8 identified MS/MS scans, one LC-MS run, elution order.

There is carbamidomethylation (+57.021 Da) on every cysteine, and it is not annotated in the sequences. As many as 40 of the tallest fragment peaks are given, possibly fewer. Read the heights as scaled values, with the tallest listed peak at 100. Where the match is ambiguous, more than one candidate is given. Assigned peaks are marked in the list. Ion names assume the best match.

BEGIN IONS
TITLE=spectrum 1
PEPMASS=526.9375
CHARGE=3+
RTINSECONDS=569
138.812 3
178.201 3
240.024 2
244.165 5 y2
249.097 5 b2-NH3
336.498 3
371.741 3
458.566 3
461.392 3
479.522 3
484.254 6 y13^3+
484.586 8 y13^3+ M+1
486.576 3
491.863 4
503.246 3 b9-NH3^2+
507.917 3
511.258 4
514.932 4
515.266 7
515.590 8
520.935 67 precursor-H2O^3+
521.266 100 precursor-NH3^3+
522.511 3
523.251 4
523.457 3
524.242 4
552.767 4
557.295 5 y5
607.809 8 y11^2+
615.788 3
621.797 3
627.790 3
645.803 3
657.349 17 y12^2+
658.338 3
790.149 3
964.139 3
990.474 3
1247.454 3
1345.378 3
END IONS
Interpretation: QHVSRGTQQPESPK
Estimated confidence: good, 90%

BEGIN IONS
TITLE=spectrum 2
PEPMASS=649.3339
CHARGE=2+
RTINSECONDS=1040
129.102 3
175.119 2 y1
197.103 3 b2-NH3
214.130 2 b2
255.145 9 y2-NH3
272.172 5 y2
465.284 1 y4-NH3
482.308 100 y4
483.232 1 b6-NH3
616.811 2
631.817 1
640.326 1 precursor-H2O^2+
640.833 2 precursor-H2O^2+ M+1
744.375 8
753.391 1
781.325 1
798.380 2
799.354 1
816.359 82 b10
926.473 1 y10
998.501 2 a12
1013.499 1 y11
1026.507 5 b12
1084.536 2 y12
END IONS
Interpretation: GRASGAGGSDPLPR
Estimated confidence: good, 90%

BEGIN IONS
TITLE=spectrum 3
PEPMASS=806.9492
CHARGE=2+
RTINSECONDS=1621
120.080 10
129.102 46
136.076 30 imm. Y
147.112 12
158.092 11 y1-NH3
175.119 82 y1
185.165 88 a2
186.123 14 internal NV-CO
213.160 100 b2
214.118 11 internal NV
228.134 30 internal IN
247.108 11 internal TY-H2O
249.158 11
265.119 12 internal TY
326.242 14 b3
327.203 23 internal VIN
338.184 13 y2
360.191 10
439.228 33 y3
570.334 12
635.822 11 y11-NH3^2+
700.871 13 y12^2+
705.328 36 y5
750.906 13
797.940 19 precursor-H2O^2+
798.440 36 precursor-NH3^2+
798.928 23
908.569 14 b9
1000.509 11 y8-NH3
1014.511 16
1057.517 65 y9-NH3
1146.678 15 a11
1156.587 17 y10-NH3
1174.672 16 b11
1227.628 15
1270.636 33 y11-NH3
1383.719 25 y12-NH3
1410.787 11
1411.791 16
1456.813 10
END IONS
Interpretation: IVINVGGVRHETYR
Estimated confidence: good, 90%

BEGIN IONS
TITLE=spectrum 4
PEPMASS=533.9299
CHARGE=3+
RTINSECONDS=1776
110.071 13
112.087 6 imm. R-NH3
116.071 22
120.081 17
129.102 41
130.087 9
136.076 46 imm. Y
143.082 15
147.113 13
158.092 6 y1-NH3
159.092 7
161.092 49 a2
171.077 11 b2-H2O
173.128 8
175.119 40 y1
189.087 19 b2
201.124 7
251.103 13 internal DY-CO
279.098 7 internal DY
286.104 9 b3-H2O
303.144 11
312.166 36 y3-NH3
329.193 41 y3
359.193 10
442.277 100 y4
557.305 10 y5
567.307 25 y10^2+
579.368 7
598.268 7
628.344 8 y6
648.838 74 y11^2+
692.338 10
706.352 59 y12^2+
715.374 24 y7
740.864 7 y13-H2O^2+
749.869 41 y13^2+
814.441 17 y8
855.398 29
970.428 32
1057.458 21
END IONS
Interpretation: TSDYYRVSADLPGR
Estimated confidence: firm, 99%

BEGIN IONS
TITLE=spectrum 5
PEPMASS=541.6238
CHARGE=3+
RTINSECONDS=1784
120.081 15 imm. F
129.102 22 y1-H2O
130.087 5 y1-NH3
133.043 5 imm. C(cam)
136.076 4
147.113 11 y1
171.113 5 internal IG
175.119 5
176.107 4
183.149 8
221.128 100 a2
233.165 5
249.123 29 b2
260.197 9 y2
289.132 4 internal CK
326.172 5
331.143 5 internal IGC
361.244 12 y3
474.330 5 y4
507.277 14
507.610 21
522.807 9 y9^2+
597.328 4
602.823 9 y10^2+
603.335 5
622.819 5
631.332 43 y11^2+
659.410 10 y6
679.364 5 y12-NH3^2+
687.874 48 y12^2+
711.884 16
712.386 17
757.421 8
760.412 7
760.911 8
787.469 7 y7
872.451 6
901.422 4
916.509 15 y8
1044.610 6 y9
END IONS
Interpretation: TFIGCKEQGQITLK
Estimated confidence: firm, 99%

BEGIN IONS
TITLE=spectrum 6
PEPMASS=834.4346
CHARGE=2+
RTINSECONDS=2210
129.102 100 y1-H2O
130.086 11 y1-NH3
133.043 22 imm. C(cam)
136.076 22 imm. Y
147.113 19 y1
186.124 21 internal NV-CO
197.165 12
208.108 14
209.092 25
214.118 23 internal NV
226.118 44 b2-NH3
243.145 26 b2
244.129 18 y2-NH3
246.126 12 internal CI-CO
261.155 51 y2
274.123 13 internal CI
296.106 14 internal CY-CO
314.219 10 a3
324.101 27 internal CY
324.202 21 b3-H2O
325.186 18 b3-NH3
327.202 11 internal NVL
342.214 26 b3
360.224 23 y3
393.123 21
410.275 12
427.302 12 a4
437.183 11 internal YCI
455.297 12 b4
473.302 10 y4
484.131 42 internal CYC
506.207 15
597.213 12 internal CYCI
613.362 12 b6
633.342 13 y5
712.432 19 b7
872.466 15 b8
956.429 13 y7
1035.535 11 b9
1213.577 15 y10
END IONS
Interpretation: KNVLSAVCYCIVNK
Estimated confidence: firm, 99%

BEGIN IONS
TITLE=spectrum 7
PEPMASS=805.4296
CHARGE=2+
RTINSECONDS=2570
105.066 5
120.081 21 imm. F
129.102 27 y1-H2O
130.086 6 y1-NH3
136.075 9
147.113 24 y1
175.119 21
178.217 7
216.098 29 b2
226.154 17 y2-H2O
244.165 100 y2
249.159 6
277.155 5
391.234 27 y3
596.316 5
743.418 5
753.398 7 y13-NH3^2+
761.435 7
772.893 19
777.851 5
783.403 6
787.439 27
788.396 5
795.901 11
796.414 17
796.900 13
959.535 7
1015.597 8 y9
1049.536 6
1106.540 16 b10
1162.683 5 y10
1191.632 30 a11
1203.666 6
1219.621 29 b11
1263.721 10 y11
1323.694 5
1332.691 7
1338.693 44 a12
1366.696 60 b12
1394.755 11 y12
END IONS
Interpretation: SQMTFGRLQGIFPK
Estimated confidence: firm, 99%

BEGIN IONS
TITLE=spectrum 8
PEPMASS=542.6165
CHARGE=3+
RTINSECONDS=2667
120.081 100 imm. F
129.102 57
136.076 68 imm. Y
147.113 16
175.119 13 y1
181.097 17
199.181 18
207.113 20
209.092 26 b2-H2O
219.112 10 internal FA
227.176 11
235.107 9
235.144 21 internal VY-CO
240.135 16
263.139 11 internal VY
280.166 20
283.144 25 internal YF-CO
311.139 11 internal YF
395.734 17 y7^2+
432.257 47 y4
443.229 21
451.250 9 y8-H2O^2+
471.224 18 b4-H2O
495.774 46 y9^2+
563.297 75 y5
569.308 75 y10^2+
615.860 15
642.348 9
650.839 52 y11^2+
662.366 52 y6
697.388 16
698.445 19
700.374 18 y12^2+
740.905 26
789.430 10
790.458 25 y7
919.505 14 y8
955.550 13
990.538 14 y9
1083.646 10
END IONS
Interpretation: EPVYFAEKVMSLGR
Estimated confidence: firm, 99%

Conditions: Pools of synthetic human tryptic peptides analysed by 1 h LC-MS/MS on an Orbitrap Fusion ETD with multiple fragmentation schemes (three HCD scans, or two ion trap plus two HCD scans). Experimental condition: run type: standard. Fragmentation | HCD. Material: synthetic peptides.